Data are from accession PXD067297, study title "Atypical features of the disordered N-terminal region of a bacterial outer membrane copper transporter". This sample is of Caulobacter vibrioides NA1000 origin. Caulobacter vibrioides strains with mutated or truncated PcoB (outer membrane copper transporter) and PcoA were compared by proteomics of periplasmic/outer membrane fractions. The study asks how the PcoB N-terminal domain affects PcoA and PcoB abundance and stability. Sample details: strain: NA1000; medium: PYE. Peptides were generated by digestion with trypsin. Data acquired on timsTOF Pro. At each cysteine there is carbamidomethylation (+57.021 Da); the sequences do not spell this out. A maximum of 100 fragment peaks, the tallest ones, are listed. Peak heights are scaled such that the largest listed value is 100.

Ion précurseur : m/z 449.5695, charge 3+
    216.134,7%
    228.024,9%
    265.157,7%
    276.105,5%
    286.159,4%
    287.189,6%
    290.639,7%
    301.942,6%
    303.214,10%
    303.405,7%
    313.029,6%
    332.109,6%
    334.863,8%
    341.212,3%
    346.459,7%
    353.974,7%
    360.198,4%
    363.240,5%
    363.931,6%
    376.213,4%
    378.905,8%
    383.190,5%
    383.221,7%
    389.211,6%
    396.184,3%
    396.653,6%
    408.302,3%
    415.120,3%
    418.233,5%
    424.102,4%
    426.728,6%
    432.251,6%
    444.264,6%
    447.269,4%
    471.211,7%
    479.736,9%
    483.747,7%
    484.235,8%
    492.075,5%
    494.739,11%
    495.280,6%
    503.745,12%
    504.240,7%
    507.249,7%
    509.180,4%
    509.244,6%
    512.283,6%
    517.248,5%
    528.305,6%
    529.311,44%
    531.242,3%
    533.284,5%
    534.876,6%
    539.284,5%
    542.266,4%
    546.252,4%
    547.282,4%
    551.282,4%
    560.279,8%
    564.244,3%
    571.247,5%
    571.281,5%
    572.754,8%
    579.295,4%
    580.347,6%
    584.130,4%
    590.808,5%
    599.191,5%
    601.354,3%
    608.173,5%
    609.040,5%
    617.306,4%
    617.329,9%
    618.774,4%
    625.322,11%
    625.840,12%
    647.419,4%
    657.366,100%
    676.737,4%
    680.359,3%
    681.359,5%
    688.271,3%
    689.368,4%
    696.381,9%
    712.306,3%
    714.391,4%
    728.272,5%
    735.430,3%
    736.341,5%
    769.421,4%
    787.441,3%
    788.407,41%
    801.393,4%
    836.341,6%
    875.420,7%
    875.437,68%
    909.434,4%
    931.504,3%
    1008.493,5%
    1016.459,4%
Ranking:
#1 GGILMSMGAPEKR [99%]
Molecular formula: C56H99N17O17S2 | Matched intensity: 41% | Bonds covered: 8 of 12 | Protein: Cytochrome P450 CypX (CCNA_00995, A0A0H3C733) | Position in protein: 89-101 | Species: Caulobacter vibrioides | Measured neutral mass: 1345.687 Da | Order not fixed by the main ion series: G1-I3, G8-A9, K12-R13
What each peak is:
265.157,y4++
303.214,y2
341.212,b4
432.251,y3
494.739,y9-H2O++
503.745,y9++
512.283,y4-NH3
529.311,y4
551.282,y10-H2O++
560.279,y10++
657.366,y6
788.407,y7
875.437,y8